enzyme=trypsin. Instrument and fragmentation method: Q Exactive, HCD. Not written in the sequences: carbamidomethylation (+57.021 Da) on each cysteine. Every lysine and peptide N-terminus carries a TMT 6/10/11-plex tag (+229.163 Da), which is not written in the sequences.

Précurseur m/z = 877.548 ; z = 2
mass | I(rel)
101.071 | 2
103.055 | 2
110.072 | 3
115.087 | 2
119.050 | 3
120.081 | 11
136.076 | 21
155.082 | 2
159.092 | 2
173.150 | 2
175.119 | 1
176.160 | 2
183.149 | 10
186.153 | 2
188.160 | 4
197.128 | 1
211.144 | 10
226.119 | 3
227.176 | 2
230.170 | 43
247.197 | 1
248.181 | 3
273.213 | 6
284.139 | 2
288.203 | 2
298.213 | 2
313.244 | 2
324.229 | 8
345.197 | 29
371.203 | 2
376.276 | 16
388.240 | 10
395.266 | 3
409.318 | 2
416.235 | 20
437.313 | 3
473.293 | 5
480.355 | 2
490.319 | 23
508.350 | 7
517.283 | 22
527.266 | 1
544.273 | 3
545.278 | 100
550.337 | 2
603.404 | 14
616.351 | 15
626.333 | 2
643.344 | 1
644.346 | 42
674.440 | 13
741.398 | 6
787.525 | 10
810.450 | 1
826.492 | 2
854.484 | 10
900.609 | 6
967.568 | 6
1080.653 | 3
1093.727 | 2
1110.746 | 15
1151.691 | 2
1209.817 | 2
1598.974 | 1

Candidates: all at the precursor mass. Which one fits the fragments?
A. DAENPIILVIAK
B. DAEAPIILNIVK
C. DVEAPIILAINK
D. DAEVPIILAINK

Final answer: D, DAEVPIILAINK. Per candidate, the matched b and y ions number 5 for A, 5 for B, 14 for C and 17 for D.

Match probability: 0.99
Explained peaks:
m/z 545.278: b3
m/z 230.170: intact tag
m/z 644.346: b4
m/z 345.197: b1
m/z 490.319: y2
m/z 517.283: a3
m/z 416.235: b2
m/z 376.276: y1
m/z 1110.746: y8
m/z 616.351: a4
m/z 603.404: y3
m/z 674.440: y4
m/z 854.484: b6
m/z 388.240: a2
m/z 787.525: y5
m/z 183.149: internal PI-CO
m/z 211.144: internal PI
m/z 324.229: internal PII
m/z 508.350: internal PIILA
m/z 900.609: y6
m/z 741.398: b5
m/z 967.568: b7
m/z 473.293: y2-NH3
m/z 437.313: internal PIIL
m/z 1080.653: b8
m/z 826.492: a6
m/z 1151.691: b9
m/z 298.213: internal ILA
m/z 1209.817: y9
m/z 1093.727: y8-NH3
m/z 626.333: b4-H2O
m/z 227.176: internal II
m/z 527.266: b3-H2O
m/z 197.128: internal VP